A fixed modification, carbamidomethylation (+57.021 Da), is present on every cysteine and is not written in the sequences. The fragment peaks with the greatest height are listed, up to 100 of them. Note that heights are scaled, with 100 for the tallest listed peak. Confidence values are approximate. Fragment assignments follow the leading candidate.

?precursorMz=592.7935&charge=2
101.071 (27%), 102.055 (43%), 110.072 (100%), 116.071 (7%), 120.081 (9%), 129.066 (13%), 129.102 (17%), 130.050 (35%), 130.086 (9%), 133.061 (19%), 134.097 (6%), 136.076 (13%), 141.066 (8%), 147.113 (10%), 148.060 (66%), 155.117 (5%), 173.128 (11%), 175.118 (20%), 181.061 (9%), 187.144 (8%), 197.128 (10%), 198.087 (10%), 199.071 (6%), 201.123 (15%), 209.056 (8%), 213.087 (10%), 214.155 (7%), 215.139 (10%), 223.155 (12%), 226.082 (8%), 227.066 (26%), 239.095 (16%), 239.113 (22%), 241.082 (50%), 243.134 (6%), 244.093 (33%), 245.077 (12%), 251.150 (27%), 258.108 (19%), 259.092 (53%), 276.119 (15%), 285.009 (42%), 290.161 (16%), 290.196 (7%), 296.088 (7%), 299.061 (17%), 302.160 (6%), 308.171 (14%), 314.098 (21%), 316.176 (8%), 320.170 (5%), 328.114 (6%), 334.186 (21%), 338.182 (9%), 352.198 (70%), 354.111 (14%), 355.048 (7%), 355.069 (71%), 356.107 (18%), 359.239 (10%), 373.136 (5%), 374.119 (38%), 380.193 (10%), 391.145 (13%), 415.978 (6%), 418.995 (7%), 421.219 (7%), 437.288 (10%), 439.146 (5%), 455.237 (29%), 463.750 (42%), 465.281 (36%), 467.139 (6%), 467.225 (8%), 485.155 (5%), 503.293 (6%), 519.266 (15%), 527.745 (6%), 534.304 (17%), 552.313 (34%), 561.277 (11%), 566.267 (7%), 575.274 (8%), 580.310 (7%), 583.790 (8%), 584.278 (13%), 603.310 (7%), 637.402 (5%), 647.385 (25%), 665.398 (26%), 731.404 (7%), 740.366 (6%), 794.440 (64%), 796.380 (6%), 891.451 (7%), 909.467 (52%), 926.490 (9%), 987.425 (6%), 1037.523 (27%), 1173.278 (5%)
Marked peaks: immonium Q at 101.071; immonium E at 102.055; immonium H at 110.072; y(1)-H2O at 130.050; y(1) at 148.060; LS-CO internal at 173.128; a(2) at 187.144; b(2)-H2O at 197.128; LS internal at 201.123; b(2) at 215.139; HL-CO internal at 223.155; ED-H2O internal at 227.066; TH internal at 239.113; LE internal at 243.134; DQ internal at 244.093; ED internal at 245.077; HL internal at 251.150; y(2)-H2O at 258.108; y(2)-NH3 at 259.092; y(2) at 276.119; HLS-H2O internal at 320.170; b(3)-H2O at 334.186; HLS internal at 338.182; b(3) at 352.198; y(3)-H2O at 373.136; y(3)-NH3 at 374.119; y(3) at 391.145; a(4) at 437.288; b(8)^2+ at 455.237; b(4) at 465.281; b(9)^2+ at 519.266; b(5)-H2O at 534.304; b(5) at 552.313; parent-H2O^2+ at 583.790; parent-NH3^2+ at 584.278; a(6) at 637.402; b(6)-H2O at 647.385; b(6) at 665.398; b(7) at 794.440; b(8)-H2O at 891.451; b(8) at 909.467; b(9) at 1037.523
Top hit: ITHLSLEDQE 0.99
Modifications: none
Formula: C50H81N13O20
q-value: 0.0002
From protein: Rab GDP dissociation inhibitor (bma-gdi-1, A0A0H5S9N2)
Protein's organism: Brugia malayi
Residues whose order the peaks leave open: I1-T2

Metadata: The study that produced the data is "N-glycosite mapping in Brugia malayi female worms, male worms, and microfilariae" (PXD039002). Sample organism: Brugia malayi. Sample conditions: material: whole worms; time: adult male; treatment: PNGase F deglycosylation in 18O water; extract: total tryptic peptides (no enrichment). Protease used: trypsin. Measurements were performed with Q Exactive as the instrument.